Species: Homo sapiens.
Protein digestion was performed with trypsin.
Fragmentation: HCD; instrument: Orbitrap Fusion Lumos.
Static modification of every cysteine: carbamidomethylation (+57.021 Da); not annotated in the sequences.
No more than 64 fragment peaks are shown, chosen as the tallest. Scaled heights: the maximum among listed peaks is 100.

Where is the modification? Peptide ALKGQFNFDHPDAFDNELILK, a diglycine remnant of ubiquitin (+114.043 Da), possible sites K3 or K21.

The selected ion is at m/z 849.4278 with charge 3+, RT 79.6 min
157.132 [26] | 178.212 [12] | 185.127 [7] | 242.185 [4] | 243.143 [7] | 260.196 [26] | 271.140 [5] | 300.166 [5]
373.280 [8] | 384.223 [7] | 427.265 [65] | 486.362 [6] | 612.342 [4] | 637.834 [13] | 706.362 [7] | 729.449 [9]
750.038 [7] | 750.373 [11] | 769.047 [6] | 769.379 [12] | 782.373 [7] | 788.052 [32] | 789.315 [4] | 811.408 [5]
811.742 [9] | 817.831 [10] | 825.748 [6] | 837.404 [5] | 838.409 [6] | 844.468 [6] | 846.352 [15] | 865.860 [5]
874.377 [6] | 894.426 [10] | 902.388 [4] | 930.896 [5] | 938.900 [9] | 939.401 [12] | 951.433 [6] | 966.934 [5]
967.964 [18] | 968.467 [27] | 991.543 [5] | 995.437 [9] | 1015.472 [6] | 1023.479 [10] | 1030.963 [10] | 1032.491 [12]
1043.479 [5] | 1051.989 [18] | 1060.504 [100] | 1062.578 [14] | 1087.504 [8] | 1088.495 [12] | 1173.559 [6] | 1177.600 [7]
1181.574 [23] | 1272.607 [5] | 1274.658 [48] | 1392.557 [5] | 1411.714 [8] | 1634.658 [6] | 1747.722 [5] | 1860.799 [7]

The position is K3, as in ALK(+114.04)GQFNFDHPDAFDNELILK. b(3)+ at 427.265, y(18)++ at 1060.504 and y(11)+ at 1274.658 will fit K3 but will not fit K21.

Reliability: 0.99
Explained peaks: [(157.132, "a(2)+"), (185.127, "b(2)+"), (242.185, "y(2)-H2O+"), (260.196, "y(2)+"), (300.166, "int K(+114.04)G"), (373.280, "y(3)+"), (427.265, "b(3)+"), (486.362, "y(4)+"), (612.342, "b(5)+"), (637.834, "y(11)++"), (706.362, "y(12)++"), (729.449, "y(6)+"), (788.052, "y(19)+++"), (825.748, "y(20)+++"), (837.404, "y(14)++"), (844.468, "y(7)+"), (894.426, "y(15)++"), (967.964, "y(16)++"), (968.467, "y(16)++ isotope"), (991.543, "y(8)+"), (1023.479, "y(17)-NH3++"), (1030.963, "b(17)++"), (1051.989, "y(18)-NH3++"), (1060.504, "y(18)++"), (1062.578, "y(9)+"), (1087.504, "b(18)++"), (1177.600, "y(10)+"), (1181.574, "y(19)++"), (1272.607, "b(10)+"), (1274.658, "y(11)+"), (1411.714, "y(12)+")]